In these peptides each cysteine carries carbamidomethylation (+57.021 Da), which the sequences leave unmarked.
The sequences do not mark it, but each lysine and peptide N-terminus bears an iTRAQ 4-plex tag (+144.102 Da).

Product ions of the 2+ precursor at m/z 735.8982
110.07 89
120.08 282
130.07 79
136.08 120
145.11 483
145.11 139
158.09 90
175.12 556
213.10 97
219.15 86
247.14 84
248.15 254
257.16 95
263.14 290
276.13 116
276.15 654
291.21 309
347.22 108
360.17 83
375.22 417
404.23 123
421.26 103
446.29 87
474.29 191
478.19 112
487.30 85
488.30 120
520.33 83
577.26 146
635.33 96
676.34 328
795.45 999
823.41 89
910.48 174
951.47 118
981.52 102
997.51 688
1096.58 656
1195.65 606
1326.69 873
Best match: MVVSDFQVFVR - confident
Elemental formula: C65[13C]3H107N16[15N]O17S
Calculated mass: 1469.7823 Da
Mass error: -0.3 ppm
Matched intensity: 74%
Bond coverage: 9 of 10
Observed mass: 1469.782 Da
Order taken from the database: F9-V10
What each peak is: imm F = 120.08; cleaved tag = 145.11; y1-NH3 = 158.09; y1 = 175.12; internal VF-CO = 219.15; internal VF = 247.14; a1 = 248.15; y2-NH3 = 257.16; internal FQ = 276.13; b1 = 276.15; a2 = 347.22; b2 = 375.22; y3-NH3 = 404.23; y3 = 421.26; a3 = 446.29; b3 = 474.29; internal SDFQ = 478.19; y4 = 520.33; b5 = 676.34; y6 = 795.45; b6 = 823.41; y7 = 910.48; b7 = 951.47; y8 = 997.51; y9 = 1096.58; y10 = 1195.65

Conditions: This one is from Mus musculus. Recorded for this sample: material: sperm; itraq mix: Cmtm4 knockout and wild type. Protease for the digest: trypsin. The instrument was Q Exactive.